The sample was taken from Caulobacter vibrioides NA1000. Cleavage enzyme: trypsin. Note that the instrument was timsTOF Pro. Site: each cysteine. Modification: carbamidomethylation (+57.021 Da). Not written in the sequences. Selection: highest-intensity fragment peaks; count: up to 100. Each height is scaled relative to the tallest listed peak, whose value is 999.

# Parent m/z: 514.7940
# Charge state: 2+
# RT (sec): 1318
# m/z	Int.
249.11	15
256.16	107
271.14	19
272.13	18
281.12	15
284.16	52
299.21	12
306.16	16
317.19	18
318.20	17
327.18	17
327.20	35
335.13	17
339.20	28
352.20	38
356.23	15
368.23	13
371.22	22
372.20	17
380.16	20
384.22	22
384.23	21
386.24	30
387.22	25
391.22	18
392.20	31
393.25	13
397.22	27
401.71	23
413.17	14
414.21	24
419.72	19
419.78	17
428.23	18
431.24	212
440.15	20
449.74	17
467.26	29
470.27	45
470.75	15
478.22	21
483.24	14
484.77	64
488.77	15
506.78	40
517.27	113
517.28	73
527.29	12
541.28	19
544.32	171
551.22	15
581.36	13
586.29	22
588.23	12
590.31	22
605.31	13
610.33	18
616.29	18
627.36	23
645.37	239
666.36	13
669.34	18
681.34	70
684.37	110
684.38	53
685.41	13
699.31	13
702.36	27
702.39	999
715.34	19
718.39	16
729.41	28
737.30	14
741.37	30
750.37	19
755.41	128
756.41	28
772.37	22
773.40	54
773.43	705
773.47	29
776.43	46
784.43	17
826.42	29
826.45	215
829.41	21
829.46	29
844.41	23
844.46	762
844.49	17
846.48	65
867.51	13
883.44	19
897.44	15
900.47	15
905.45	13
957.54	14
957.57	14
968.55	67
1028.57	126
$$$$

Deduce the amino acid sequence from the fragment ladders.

The precursor sits at m/z 514.7940 with charge 2+, so the neutral mass is 1027.573 Da.

y series from the C-terminal end, starting value H2O + H+ (19.018):
y? 317.19: +298.17 = an unresolved gap
y? 431.24: +114.05 = N
y? 544.32: +113.08 = L/I
y? 645.37: +101.05 = T
y? 702.39: +57.02 = G
y? 773.43: +71.04 = A
y? 844.46: +71.03 = A
y? 957.54: +113.08 = L/I
MH+ minus the last y ion: 71.04 = A

The b-ion series, read from the N-terminus, with a start of 1.007 (one proton):
b? 256.16: +255.15 = a mass that would fit R + V
b? 327.20: +71.04 = A
b? 384.22: +57.02 = G

The steps fix ALAAGTLN{298.17}, where a mass stands for residues that they leave open. Read L as L or I.

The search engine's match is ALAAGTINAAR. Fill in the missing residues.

Gap 298.17 -> AAR (298.175)
Whole peptide: calculated 1027.577 Da, measured 1027.573.

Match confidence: 99%
Identified fragments: b3 (256.16); a4 (299.21); y3 (317.19); b4 (327.20); a5 (356.23); b5 (384.22); y8 2+ (387.22); y4-NH3 (414.21); y4 (431.24); b6-H2O (467.26); y10-H2O 2+ (470.27); y5-NH3 (527.29); y5 (544.32); y6-H2O (627.36); y6 (645.37); y7-H2O (684.38); y7 (702.39); y8-H2O (755.41); y8-NH3 (756.41); y8 (773.43); y9-H2O (826.45); y9 (844.46); y10 (957.54)